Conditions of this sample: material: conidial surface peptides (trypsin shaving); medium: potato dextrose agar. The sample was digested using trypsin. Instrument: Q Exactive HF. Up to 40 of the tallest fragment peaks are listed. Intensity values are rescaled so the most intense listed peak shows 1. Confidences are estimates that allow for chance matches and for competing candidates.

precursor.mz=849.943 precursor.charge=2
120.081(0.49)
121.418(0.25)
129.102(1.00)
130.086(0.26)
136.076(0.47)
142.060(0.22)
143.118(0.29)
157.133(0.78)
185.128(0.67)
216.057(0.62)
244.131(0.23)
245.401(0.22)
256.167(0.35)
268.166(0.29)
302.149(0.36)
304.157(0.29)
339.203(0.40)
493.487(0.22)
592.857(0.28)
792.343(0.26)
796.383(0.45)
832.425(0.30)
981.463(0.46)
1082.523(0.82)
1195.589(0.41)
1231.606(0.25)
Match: ALATFITGQGSNYRVT
Match confidence: highly likely
Molecular formula: C75H119N21O24 | Calculated mass: 1697.8737 Da | Cleavages seen: 6 of 15 | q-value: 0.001 | Neutral mass: 1697.871 Da
Annotation:
120.081(0.49) Imm-F
121.418(0.25) unknown
129.102(1.00) unknown
130.086(0.26) unknown
136.076(0.47) Imm-Y
142.060(0.22) unknown
143.118(0.29) unknown
157.133(0.78) a2
185.128(0.67) b2
216.057(0.62) unknown
244.131(0.23) unknown
245.401(0.22) unknown
256.167(0.35) b3
268.166(0.29) unknown
302.149(0.36) unknown
304.157(0.29) unknown
339.203(0.40) b4-H2O
493.487(0.22) unknown
592.857(0.28) unknown
792.343(0.26) unknown
796.383(0.45) y7
832.425(0.30) unknown
981.463(0.46) y9
1082.523(0.82) y10
1195.589(0.41) y11
1231.606(0.25) unknown